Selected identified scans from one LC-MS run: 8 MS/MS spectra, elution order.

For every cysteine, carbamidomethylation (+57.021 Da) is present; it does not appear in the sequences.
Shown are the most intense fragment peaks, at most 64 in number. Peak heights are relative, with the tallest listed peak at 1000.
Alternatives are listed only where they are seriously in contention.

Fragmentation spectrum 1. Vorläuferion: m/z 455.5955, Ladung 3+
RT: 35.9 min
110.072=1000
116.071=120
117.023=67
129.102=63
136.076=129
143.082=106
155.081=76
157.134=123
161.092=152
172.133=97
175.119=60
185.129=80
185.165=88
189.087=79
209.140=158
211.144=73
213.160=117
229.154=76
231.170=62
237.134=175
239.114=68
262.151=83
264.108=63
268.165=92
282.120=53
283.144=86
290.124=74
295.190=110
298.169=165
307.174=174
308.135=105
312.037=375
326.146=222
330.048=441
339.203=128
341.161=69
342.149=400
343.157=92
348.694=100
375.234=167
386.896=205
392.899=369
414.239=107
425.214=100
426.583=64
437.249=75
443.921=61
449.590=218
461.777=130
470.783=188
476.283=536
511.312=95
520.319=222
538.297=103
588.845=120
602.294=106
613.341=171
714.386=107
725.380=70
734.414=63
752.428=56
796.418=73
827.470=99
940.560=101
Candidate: STHVLLTHTISR
Chance of being right: 99%
Source protein: Tumor necrosis factor (TNF, P01375) | Residues: 147-158
Assigned peaks: 175.12 y1; 262.15 y2; 375.23 y3; 476.28 y4; 613.34 y5; 307.17 y5++; 714.39 y6; 827.47 y7; 414.24 y7++; 940.56 y8; 470.78 y8++; 520.32 y9++; 588.85 y10++; 392.90 y10+++; 426.58 y11+++; 189.09 b2; 326.15 b3; 425.21 b4; 538.30 b5; 752.43 b7; 298.17 y5-H2O++; 348.69 y6-H2O++; 461.78 y8-H2O++; 511.31 y9-H2O++; 308.14 b3-H2O; 734.41 b7-H2O; 161.09 a2; 449.59 p-H2O+++; 185.17 internal-VL-CO; 209.14 internal-HV-CO; 213.16 internal-VL; 237.13 internal-HV; 239.11 internal-TH; 110.07 H immonium

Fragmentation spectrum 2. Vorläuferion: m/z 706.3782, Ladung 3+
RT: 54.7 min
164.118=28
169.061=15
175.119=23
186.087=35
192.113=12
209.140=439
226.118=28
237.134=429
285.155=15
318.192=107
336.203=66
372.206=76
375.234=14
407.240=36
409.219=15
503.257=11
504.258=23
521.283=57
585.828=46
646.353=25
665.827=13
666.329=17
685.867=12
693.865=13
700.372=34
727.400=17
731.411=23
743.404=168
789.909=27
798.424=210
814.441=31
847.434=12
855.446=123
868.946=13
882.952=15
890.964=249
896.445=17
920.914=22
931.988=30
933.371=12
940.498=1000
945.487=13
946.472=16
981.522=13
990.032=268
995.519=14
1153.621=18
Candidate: HVVANPQAEGQLQWLNRR isolated at M+1
Chance of being right: 90%
Source protein: Tumor necrosis factor (TNF, P01375) | Residues: 91-108
Assigned peaks: 175.12 y1; 585.83 y9++; 685.87 y11++; 798.42 y13++; 855.45 y14++; 890.96 y15++; 940.50 y16++; 990.03 y17++; 237.13 b2; 336.20 b3; 407.24 b4; 521.28 b5; 409.22 b8++; 946.47 b9; 727.40 y5-NH3; 1153.62 y9-NH3; 789.91 y13-NH3++; 931.99 y16-NH3++; 981.52 y17-NH3++; 318.19 b3-H2O; 504.26 b5-NH3; 209.14 a2; 700.37 p-NH3+++; 186.09 internal-AN; 226.12 internal-PQ; 285.16 internal-VAN

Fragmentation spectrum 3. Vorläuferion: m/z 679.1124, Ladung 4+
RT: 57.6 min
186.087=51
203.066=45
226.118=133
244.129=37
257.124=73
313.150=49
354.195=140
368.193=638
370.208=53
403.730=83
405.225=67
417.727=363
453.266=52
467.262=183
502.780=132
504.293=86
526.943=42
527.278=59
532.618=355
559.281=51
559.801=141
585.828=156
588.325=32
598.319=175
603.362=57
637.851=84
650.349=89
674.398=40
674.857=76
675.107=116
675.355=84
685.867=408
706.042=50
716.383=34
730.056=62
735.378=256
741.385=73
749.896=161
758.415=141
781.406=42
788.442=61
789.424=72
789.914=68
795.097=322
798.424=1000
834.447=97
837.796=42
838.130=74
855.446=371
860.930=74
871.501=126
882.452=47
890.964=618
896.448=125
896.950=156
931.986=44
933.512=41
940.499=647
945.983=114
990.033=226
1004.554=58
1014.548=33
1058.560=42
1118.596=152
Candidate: SDKPVAHVVANPQAEGQLQWLNRR
Chance of being right: 99%
Source protein: Tumor necrosis factor (TNF, P01375) | Residues: 85-108
Assigned peaks: 585.83 y9++; 650.35 y10++; 685.87 y11++; 749.90 y12++; 798.42 y13++; 532.62 y13+++; 855.45 y14++; 890.96 y15++; 940.50 y16++; 990.03 y17++; 1058.56 y18++; 706.04 y18+++; 795.10 y21+++; 837.80 y22+++; 203.07 b2; 527.28 b5; 598.32 b6; 735.38 b7; 368.19 b7++; 834.45 b8; 417.73 b8++; 933.51 b9; 467.26 b9++; 1004.55 b10; 502.78 b10++; 1118.60 b11; 559.80 b11++; 741.39 y12-NH3++; 789.42 y13-H2O++; 789.91 y13-NH3++; 882.45 y15-NH3++; 931.99 y16-NH3++; 313.15 b3-H2O; 674.86 p-NH3++++; 186.09 internal-AN; 226.12 internal-PQ; 244.13 internal-DK; 370.21 internal-QLQ; 405.23 internal-PVAH; 504.29 internal-PVAHV; 603.36 internal-PVAHVV; 675.11 p-NH3++++ isotope; 675.36 p-NH3++++ 2nd isotope; 838.13 y22+++ isotope

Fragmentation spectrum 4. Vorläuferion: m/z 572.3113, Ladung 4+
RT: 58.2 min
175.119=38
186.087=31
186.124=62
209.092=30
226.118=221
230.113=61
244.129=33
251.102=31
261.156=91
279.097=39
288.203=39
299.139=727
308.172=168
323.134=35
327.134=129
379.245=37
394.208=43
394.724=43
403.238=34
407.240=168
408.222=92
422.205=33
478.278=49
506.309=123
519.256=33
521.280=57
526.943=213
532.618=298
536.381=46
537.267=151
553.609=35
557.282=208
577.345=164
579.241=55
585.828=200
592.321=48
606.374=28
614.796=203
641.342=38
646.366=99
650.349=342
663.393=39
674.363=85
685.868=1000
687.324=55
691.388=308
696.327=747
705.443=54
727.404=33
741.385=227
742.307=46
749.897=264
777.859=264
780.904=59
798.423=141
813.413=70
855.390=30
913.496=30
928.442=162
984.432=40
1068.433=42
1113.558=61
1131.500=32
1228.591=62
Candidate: VAHVVANPQAEGQLQWLNRR
Chance of being right: 99%
Source protein: Tumor necrosis factor (TNF, P01375) | Residues: 89-108
Assigned peaks: 175.12 y1; 585.83 y9++; 650.35 y10++; 685.87 y11++; 749.90 y12++; 798.42 y13++; 532.62 y13+++; 308.17 b3; 407.24 b4; 506.31 b5; 577.35 b6; 691.39 b7; 394.72 b8++; 727.40 y5-NH3; 641.34 y10-H2O++; 741.39 y12-NH3++; 674.36 b7-NH3; 379.25 a4; 663.39 a7; 186.09 internal-AN; 226.12 internal-PQ

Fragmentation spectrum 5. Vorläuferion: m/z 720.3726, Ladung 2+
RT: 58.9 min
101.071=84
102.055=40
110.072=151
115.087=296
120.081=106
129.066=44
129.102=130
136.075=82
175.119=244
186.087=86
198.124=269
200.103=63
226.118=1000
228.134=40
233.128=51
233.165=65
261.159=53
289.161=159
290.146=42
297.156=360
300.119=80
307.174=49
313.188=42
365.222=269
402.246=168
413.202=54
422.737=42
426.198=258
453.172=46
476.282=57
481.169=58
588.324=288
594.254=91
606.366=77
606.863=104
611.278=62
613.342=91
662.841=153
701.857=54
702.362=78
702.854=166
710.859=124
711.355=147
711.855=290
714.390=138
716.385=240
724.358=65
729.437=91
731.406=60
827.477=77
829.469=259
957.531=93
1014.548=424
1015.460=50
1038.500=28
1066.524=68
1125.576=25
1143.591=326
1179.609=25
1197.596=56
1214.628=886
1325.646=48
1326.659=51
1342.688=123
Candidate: PQAEGQLQWLNR
Chance of being right: 99%
Source protein: Tumor necrosis factor (TNF, P01375) | Residues: 96-107
Assigned peaks: 175.12 y1; 289.16 y2; 402.25 y3; 588.32 y4; 716.39 y5; 829.47 y6; 957.53 y7; 1014.55 y8; 1143.59 y9; 1214.63 y10; 1342.69 y11; 226.12 b2; 297.16 b3; 426.20 b4; 611.28 b6; 724.36 b7; 1038.50 b9; 1125.58 y9-H2O; 1197.60 y10-NH3; 662.84 y11-H2O++; 594.25 b6-NH3; 198.12 a2; 711.86 p-NH3++; 186.09 internal-GQ; 200.10 internal-QA; 228.13 internal-LN; 101.07 Q immonium; 102.06 E immonium

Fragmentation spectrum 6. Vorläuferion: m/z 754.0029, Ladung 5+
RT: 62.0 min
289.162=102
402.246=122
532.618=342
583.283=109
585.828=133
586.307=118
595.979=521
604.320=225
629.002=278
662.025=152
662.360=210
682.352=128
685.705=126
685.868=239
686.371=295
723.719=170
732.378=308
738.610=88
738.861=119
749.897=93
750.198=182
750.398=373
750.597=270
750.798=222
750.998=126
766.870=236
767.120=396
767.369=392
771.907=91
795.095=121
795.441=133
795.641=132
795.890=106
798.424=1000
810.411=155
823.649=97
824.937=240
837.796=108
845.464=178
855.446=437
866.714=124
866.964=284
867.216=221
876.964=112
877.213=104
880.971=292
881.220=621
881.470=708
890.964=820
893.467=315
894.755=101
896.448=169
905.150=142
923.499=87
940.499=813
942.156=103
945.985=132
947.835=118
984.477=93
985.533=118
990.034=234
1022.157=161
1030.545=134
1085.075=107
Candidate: [Gln->pyro-Glu]-QAVRSSSRTPSDKPVAHVVANPQAEGQLQWLNRR
Chance of being right: 90%
Source protein: Tumor necrosis factor (TNF, P01375) | Residues: 75-108
Assigned peaks: 585.83 y9++; 685.87 y11++; 749.90 y12++; 798.42 y13++; 532.62 y13+++; 890.96 y15++; 940.50 y16++; 990.03 y17++; 795.10 y21+++; 837.80 y22+++; 905.15 y24+++; 855.45 b8; 686.37 b20+++; 1085.08 y19-H2O++; 750.40 p-H2O^5; 750.60 p-NH3^5; 750.80 p-NH3^5 isotope; 751.00 p-NH3^5 2nd isotope

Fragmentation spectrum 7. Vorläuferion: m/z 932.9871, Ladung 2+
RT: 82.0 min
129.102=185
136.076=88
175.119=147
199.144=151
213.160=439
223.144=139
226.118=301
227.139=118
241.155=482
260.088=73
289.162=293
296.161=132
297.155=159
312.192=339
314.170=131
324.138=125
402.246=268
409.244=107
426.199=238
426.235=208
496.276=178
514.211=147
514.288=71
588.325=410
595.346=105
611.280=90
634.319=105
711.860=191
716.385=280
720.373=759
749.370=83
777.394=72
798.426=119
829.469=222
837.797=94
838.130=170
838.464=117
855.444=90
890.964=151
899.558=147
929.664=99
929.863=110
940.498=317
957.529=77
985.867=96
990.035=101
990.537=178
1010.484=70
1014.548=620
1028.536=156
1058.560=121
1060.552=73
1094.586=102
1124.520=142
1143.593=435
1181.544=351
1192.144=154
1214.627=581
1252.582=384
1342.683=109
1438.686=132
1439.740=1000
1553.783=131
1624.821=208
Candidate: [Acetyl]-VVANPQAEGQLQWLNR
Chance of being right: 99%
Source protein: Tumor necrosis factor (TNF, P01375) | Residues: 92-107
Assigned peaks: 175.12 y1; 289.16 y2; 402.25 y3; 588.33 y4; 716.39 y5; 829.47 y6; 957.53 y7; 1014.55 y8; 1143.59 y9; 1214.63 y10; 1342.68 y11; 1439.74 y12; 720.37 y12++; 1553.78 y13; 777.39 y13++; 1624.82 y14; 241.16 b2; 312.19 b3; 426.24 b4; 940.50 y7-NH3; 711.86 y12-NH3++; 223.14 b2-H2O; 634.32 b6-NH3; 213.16 a2; 226.12 internal-PQ; 297.16 internal-PQA; 426.20 internal-PQAE; 611.28 internal-PQAEGQ

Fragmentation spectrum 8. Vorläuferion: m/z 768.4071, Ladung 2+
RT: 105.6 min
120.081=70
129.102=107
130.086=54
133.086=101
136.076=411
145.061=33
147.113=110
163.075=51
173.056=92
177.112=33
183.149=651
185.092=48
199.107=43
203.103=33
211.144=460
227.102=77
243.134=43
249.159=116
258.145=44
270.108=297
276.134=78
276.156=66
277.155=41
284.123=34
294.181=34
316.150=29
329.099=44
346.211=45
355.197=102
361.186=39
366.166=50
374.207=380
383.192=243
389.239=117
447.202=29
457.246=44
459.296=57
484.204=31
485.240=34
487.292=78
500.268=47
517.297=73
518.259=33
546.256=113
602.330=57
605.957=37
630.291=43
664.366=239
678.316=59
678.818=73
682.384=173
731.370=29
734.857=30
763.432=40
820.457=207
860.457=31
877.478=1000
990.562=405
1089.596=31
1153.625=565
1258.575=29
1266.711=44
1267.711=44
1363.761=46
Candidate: [Carbamyl]-EPIYLGGVFQLEK
Chance of being right: 99%
Source protein: Tumor necrosis factor (TNF, P01375) | Residues: 192-204
Assigned peaks: 147.11 y1; 276.16 y2; 389.24 y3; 517.30 y4; 664.37 y5; 763.43 y6; 820.46 y7; 877.48 y8; 990.56 y9; 1153.63 y10; 1266.71 y11; 1363.76 y12; 682.38 y12++; 173.06 b1; 270.11 b2; 383.19 b3; 546.26 b4; 129.10 y1-H2O; 130.09 y1-NH3; 258.15 y2-H2O; 500.27 y4-NH3; 860.46 y8-NH3; 145.06 a1; 355.20 a3; 518.26 a4; 183.15 internal-PI-CO; 211.14 internal-PI; 243.13 internal-LE; 249.16 internal-IY-CO; 276.13 internal-FQ; 277.16 internal-IY; 361.19 internal-GGVF; 374.21 internal-PIY; 487.29 internal-PIYL; 120.08 F immonium; 136.08 Y immonium; 1267.71 y11 isotope

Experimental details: The origin of the sample is Homo sapiens. Recorded for this sample: strain: A549; material: cells; treatment: TNF-alpha; extract: FLAG-TNF receptor complex pull-down, in-gel digestion; method: SILAC labelling; fraction: 8. The fragments were produced by HCD.